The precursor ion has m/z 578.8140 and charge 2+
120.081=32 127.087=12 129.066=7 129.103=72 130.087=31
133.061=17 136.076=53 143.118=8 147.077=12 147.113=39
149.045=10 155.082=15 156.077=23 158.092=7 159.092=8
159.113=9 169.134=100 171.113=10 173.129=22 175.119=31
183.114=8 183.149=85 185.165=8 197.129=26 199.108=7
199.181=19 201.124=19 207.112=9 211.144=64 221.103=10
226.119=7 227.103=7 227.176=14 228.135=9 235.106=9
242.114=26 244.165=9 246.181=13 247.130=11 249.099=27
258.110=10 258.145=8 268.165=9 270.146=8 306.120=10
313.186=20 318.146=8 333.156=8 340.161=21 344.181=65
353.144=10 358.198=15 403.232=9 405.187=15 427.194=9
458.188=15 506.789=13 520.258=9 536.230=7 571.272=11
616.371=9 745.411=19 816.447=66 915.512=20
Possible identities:
* SGPVAEQEIVK - 99%
Modifications: none
Elemental formula: C50H85N13O18
Calculated monoisotopic mass: 1155.6136 Da
Protein match: Indolethylamine N-methyltransferase (Inmt, P40936)
Location: 30-40
Peptide ends: one end was not made by the enzyme
Marked peaks:
129.103	y1-H2O
130.087	y1-NH3
147.113	y1
242.114	b3
246.181	y2
506.789	y9^2
616.371	y5
745.411	y6
816.447	y7
915.512	y8

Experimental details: The material is from Mus musculus. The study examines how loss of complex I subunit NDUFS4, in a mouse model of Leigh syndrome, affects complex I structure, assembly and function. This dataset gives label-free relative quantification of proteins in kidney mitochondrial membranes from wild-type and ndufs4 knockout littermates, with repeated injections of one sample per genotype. Conditions of this sample: material: kidney mitochondrial membranes; genotype: Ndufs4 knockout (-/-); health: Leigh syndrome model; time: age 4-5 weeks. The peptides result from digestion with trypsin. The mass spectrometer used was Q Exactive HF, with HCD as the fragmentation method.